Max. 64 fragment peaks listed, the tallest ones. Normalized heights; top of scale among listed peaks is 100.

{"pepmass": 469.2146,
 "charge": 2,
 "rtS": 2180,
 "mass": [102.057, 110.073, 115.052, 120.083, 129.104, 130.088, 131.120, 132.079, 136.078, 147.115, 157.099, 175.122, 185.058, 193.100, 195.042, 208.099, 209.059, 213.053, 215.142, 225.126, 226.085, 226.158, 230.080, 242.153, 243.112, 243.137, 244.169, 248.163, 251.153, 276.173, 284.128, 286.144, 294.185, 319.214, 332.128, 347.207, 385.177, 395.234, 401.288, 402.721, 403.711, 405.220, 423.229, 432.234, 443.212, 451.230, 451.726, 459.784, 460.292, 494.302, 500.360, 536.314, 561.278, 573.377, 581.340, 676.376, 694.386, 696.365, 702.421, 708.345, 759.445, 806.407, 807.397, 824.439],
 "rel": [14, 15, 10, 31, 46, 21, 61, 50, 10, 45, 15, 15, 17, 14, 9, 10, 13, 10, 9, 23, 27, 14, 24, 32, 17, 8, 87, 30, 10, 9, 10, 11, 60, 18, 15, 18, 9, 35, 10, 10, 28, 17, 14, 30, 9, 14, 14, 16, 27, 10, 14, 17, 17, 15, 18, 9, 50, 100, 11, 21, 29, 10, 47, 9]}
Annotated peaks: 102.057 [Imm-E], 120.083 [Imm-F], 129.104 [y1-H2O], 130.088 [y1-NH3], 147.115 [y1], 213.053 [b2-NH3], 226.158 [y2-H2O], 230.080 [b2], 244.169 [y2], 432.234 [y4], 561.278 [y5], 708.345 [y6]
Leading candidate: DNFEGMPK, confident, 99%
Elemental formula: C40H60N10O14S | Calculated monoisotopic mass: 936.4011 Da | Error: +14.4 ppm | Backbone bonds with an ion: 5 of 7 | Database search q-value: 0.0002 | Species: Leuconostoc gelidum

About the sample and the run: Recorded for this sample: material: bacterial cells; medium: meat simulation medium; time: exponential growth phase. Proteolytic enzyme: trypsin. Instrument: Q Exactive HF-X (fragmentation by HCD).